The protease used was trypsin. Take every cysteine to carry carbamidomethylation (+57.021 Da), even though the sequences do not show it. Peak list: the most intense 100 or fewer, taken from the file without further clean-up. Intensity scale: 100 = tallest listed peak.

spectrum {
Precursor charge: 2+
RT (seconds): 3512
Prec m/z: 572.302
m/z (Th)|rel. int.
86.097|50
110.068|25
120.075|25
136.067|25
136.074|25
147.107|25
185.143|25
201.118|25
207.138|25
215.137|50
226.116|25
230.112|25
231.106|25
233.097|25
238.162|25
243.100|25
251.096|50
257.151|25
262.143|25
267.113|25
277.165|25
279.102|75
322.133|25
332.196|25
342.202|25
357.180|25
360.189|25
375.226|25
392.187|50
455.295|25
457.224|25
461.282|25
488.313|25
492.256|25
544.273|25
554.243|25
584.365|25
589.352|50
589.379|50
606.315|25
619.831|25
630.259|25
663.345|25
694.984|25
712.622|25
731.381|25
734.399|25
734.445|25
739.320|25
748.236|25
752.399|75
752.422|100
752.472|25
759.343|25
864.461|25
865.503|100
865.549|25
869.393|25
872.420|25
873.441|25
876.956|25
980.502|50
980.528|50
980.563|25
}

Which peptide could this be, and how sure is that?
YDIYTLLDK - high, 99%

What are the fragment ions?
86.097 is imm(L/I); 136.074 is imm(Y); 262.143 is y2; 279.102 is b2; 342.202 is internal LLD; 375.226 is y3; 392.187 is b3; 488.313 is y4; 589.352 is y5; 734.399 is y6-H2O; 752.422 is y6; 864.461 is b7-H2O; 865.503 is y7; 980.528 is y8

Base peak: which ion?
Ion: y6. m/z: 752.422. Corresponds to the last 6 residues (YTLLDK), charge 1+.

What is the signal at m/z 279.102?
The ion observed at m/z 279.102 is b2. It represents the first 2 residues (YD), charge 1+.